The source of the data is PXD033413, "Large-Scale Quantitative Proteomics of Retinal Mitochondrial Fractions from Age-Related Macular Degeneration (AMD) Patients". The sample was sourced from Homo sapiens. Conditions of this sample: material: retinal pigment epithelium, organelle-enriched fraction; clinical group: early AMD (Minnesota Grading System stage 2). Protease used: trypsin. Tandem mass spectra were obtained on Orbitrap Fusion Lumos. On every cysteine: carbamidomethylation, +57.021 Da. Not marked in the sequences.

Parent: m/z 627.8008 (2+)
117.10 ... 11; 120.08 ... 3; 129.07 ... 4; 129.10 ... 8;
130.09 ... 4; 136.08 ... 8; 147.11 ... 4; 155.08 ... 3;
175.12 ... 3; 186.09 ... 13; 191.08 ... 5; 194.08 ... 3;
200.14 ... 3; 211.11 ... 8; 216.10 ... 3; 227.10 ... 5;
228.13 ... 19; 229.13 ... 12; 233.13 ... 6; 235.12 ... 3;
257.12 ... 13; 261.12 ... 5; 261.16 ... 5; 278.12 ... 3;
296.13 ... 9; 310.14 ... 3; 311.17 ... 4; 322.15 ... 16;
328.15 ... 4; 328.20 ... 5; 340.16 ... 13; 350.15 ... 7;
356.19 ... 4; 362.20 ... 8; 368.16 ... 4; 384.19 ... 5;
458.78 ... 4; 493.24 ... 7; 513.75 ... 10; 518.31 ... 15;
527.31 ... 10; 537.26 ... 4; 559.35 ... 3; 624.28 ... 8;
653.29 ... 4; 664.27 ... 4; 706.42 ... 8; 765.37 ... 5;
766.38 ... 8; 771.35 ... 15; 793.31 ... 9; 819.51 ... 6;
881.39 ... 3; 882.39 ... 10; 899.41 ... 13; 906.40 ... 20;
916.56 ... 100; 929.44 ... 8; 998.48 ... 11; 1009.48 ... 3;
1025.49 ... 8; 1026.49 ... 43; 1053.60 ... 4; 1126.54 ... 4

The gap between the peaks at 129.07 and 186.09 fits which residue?
A residue mass of 57.02, that of glycine (G), matches the observed gap of 57.02.

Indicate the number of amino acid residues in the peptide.
Residues: 12.

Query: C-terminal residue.
Lysine [K].

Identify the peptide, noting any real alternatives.
1. GAGAVQFMMTNK	99%

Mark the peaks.
147.11 = y1; 261.16 = y2; 362.20 = y3; 493.24 = y4; 624.28 = y5; 771.35 = y6; 899.41 = y7; 998.48 = y8; 1126.54 = y10; 129.07 = b2; 186.09 = b3; 257.12 = b4; 356.19 = b5; 129.10 = y1-H2O; 130.09 = y1-NH3; 881.39 = y7-H2O; 882.39 = y7-NH3; 229.13 = a4; 328.20 = a5; 228.13 = GAV internal; 120.08 = Imm-F

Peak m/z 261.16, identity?
m/z 261.16 represents y2, namely the last 2 residues (NK), charge 1+.